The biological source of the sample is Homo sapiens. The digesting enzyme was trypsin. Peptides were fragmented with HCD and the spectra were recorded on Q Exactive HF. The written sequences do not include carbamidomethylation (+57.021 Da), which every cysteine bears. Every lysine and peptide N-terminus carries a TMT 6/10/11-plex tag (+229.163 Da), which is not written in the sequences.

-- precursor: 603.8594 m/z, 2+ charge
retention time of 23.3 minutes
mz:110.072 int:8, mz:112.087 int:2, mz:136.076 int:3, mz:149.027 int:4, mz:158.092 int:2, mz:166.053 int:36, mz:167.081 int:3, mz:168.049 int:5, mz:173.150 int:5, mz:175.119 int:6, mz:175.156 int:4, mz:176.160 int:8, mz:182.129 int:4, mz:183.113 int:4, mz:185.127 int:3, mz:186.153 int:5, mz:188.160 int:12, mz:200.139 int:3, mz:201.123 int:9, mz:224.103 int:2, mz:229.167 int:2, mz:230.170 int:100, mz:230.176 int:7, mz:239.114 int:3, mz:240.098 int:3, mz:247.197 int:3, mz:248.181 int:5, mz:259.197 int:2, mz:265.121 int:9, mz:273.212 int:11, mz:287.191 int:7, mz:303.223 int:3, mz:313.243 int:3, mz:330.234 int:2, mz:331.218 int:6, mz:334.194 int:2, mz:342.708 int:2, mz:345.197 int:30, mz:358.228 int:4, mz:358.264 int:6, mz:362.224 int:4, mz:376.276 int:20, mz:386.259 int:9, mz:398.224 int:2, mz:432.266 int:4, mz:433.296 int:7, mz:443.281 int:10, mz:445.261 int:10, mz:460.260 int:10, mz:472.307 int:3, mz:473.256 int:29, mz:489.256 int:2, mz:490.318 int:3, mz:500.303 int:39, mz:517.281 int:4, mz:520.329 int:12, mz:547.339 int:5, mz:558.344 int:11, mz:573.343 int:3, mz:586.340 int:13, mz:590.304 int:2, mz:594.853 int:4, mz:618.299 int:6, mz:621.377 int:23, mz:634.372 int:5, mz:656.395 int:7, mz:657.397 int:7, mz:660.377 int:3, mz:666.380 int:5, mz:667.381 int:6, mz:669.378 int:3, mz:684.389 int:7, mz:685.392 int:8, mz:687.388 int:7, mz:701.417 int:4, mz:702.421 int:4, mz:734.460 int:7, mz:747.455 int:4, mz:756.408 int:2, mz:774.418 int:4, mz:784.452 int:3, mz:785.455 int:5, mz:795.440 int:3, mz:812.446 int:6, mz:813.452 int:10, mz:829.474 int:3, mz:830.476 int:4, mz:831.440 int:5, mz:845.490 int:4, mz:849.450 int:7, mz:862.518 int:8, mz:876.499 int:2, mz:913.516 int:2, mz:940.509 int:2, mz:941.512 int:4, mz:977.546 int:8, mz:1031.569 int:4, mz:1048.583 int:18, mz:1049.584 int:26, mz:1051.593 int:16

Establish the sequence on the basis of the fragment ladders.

The precursor has m/z 603.8594 and charge 2+, which gives a neutral mass of 1205.704 Da.

y ions read from the C-terminal end; the starting point is water plus a proton (19.018):
y1 376.276: +357.258 = K(+229.16)
y2 433.296: +57.020 = G
y3 520.329: +87.033 = S
y4 621.377: +101.048 = T
y5 734.460: +113.083 = L/I
y6 862.518: +128.058 = Q
Last y -> MH+ (whole peptide): 344.19 = D with the terminal +229.16

b ladder, read from the N-terminal end, beginning with a proton (1.007):
b1 345.197: +344.190 = D with the terminal +229.16
b2 473.256: +128.059 = Q
b3 586.340: +113.084 = L/I
b4 687.388: +101.048 = T
b5 774.418: +87.030 = S
b6 831.440: +57.022 = G
From the final b ion to the full peptide (MH+, water subtracted): 357.26 = K(+229.16)

The peptide in the match is DQITSGK, at 1205.702 Da by calculation. The masses do not tell L from I, so that choice is not read from the ladders.

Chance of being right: 99%
Labelled peaks: 230.170 = intact tag | 345.197 = b1 | 358.264 = y1-H2O | 376.276 = y1 | 433.296 = y2 | 445.261 = a2 | 473.256 = b2 | 520.329 = y3 | 558.344 = a3 | 586.340 = b3 | 594.853 = prec-H2O²⁺ | 621.377 = y4 | 669.378 = b4-H2O | 687.388 = b4 | 734.460 = y5 | 756.408 = b5-H2O | 774.418 = b5 | 831.440 = b6 | 845.490 = y6-NH3 | 862.518 = y6